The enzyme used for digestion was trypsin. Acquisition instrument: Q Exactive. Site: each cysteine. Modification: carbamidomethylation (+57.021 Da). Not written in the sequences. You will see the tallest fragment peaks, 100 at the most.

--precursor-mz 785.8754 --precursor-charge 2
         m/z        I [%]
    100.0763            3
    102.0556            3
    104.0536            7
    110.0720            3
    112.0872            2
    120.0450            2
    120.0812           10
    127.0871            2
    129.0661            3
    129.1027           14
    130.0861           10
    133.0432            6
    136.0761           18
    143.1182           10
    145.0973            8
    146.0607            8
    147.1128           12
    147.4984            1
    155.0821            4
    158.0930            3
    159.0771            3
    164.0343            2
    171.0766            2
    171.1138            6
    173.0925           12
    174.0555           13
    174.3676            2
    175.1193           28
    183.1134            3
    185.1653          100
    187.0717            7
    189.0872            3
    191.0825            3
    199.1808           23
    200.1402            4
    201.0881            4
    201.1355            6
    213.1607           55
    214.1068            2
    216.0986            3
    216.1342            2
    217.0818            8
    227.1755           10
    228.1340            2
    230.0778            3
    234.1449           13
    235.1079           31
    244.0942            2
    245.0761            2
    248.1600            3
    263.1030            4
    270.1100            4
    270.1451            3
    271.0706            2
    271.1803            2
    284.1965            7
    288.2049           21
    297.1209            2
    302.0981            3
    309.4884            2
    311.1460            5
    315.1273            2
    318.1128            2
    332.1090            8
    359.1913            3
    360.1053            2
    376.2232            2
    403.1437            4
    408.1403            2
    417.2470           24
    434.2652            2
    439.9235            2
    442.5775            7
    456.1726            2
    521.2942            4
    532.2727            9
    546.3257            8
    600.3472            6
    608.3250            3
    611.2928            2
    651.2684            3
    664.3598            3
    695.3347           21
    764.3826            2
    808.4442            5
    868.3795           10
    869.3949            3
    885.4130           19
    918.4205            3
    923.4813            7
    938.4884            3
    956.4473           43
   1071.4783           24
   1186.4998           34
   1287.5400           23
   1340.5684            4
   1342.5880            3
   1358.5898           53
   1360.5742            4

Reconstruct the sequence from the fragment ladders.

The precursor has m/z 785.8754 and charge 2+, which gives a neutral mass of 1569.736 Da.

The y-ion series, read from the C-terminus, with a start of 19.018 (water plus a proton):
y1 175.1193: +156.1015 = R
y2 288.2049: +113.0856 = L/I
y3 417.2470: +129.0421 = E
y4 532.2727: +115.0257 = D
y5 695.3347: +163.0620 = Y
y6 885.4130: +190.0783 = W(+3.99)
y7 956.4473: +71.0343 = A
y8 1071.4783: +115.0310 = D
y9 1186.4998: +115.0215 = D
y10 1287.5400: +101.0402 = T
y11 1358.5898: +71.0498 = A
Step from the last y ion to MH+: 212.15 = possibly L/I + V (order not shown)

b series, N-terminal end first, starting from the mass of a proton (1.007):
b2 213.1607: +212.1534 = possibly L/I + V (order not shown)
b3 284.1965: +71.0358 = A

These singly charged ions give only part of the sequence: [gap 212.1534]ATDDAW(+3.99)YDELR. L stands for leucine or isoleucine, which have the same mass.

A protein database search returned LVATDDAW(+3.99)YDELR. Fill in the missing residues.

212.1534 Da is LV, whose residues add up to 212.152.
Its calculated mass is 1569.731 Da, and the precursor gives 1569.736.

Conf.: 90%
Identified fragments: E immonium 102.0556, R-NH3 immonium 112.0872, Y immonium 136.0761, internal VA-CO 143.1182, internal AT-CO 145.0973, internal AT-H2O 155.0821, y1-NH3 158.0930, internal DA-CO 159.0771, internal VA 171.1138, internal AT 173.0925, y1 175.1193, a2 185.1653, internal DA 187.0717, internal TD-CO 189.0872, b2 213.1607, internal TD 217.0818, internal DE 245.0761, y2-NH3 271.1803, b3 284.1965, y2 288.2049, internal DDA 302.0981, internal TDD 332.1090, internal ATDD 403.1437, internal YDE 408.1403, y3 417.2470, y4 532.2727, y5 695.3347, y6-NH3 868.3795, y6 885.4130, y7 956.4473, y8 1071.4783, y9 1186.4998, y10 1287.5400, y11-H2O 1340.5684, y11 1358.5898